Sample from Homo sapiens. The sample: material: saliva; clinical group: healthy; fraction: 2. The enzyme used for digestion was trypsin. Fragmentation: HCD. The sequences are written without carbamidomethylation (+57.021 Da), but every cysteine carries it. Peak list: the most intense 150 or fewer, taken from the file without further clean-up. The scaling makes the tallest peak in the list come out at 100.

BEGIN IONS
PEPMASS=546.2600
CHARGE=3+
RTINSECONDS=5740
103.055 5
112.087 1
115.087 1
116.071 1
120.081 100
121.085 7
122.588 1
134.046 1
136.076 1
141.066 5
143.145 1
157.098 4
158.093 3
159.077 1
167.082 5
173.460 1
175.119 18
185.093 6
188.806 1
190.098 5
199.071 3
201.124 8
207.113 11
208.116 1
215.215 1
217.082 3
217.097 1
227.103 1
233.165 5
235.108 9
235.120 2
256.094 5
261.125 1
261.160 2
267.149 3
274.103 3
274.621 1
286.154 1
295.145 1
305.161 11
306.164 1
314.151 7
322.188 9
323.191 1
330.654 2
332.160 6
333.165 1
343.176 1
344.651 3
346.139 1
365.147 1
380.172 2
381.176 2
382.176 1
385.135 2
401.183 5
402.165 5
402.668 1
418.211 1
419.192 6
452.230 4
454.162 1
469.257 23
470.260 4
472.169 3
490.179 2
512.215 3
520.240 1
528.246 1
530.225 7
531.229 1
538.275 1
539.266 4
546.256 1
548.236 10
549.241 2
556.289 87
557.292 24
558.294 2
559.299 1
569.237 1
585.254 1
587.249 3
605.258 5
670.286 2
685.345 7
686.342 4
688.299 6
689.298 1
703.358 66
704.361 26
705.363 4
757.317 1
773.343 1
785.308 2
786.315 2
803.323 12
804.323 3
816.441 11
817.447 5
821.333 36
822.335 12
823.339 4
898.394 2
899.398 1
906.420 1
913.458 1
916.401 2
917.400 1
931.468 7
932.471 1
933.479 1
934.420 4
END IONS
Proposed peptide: PSFSEGTDLFSFFR
Certainty: 0.99
PTMs: none
Error: +0.8 ppm
Protein match: Alpha-2-macroglobulin-like protein 1 (A2ML1, A8K2U0)
Neutral mass: 1635.758 Da
Residues the ladder does not order: P1-S2
Marked peaks:
112.087	immonium R-17
120.081	immonium F
121.085	immonium F 13C
141.066	internal-GT-18
157.098	a2
158.093	y1-17
159.077	internal-GT
167.082	b2-18
175.119	y1
185.093	b2
199.071	internal-SE-18
207.113	internal-SF-28
208.116	internal-SF-28 13C
217.082	internal-SE
217.097	internal-SF-18
233.165	internal-LF-28
235.108	internal-SF
256.094	internal-SEG-18
261.160	internal-LF
267.149	internal-FF-28
274.103	internal-SEG
295.145	internal-FF
305.161	y2-17
306.164	y2-17 13C
314.151	b3-18
322.188	y2
323.191	y2 13C
332.160	b3
333.165	b3 13C
343.176	y5-18(2+)
382.176	internal-FSF
401.183	b4-18
419.192	b4
452.230	y3-17
469.257	y3
470.260	y3 13C
520.240	a5
530.225	b5-18
531.229	b5-18 13C
538.275	y4-18
539.266	y4-17
548.236	b5
549.241	b5 13C
556.289	y4
557.292	y4 13C
558.294	y4 13C2
559.299	y4 13C3
587.249	b6-18
605.258	b6
685.345	y5-18
686.342	y5-18 13C
688.299	b7-18
689.298	b7-18 13C
703.358	y5
704.361	y5 13C
705.363	y5 13C2
803.323	b8-18
804.323	b8-18 13C
816.441	y6
817.447	y6 13C
821.333	b8
822.335	b8 13C
823.339	b8 13C2
906.420	a9
913.458	y7-18
916.401	b9-18
917.400	b9-18 13C
931.468	y7
932.471	y7 13C
933.479	y7 13C2
934.420	b9